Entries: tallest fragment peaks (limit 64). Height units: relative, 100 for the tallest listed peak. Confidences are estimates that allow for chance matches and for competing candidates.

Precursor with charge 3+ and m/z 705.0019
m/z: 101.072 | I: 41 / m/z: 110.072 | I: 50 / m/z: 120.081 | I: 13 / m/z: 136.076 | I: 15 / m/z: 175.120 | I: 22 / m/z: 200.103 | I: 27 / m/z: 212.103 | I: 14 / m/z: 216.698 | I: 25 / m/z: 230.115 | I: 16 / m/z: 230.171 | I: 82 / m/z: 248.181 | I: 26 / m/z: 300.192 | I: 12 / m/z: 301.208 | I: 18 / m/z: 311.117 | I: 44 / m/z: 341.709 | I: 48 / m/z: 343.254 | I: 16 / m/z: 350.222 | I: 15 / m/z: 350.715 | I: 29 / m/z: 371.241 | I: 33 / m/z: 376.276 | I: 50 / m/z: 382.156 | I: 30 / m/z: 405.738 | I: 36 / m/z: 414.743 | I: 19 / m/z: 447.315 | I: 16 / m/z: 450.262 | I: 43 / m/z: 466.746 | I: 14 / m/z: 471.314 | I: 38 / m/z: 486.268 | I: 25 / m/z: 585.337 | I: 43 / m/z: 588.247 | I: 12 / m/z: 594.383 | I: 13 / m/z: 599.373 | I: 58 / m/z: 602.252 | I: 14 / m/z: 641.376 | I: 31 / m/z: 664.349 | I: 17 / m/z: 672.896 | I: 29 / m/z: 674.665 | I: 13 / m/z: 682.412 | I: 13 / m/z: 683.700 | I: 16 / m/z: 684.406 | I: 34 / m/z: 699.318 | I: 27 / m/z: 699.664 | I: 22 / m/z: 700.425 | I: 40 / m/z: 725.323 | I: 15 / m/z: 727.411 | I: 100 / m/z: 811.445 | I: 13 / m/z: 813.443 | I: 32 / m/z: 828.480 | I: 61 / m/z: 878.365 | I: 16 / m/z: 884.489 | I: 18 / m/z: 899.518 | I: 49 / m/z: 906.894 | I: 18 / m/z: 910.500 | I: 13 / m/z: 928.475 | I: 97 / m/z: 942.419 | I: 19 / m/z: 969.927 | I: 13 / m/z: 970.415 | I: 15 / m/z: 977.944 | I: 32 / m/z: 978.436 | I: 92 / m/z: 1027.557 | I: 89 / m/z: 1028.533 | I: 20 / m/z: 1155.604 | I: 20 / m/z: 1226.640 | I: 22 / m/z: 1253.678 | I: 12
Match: (tmt)-ASFENNC(cam)EVGC(cam)FAK(tmt) and a sodium ion in place of a proton (+21.982 Da), position not fixed by the fragments
Estimated confidence: low
Fragment annotation:
120.081 → Imm-F
230.171 → cleaved tag
301.208 → b1
376.276 → y1
447.315 → y2
594.383 → y3
664.349 → b4
699.318 → prec-NH3+++
725.323 → y10++
811.445 → y5
906.894 → y13++
910.500 → y6

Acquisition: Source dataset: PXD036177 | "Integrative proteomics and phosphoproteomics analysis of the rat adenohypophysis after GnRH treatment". The sample is from Rattus norvegicus. Sample details: material: adenohypophysis; multiplexed conditions: negative control and GnRH (gonadorelin) treated. Proteins were subjected to digestion with trypsin. Instrument: Q Exactive HF, HCD.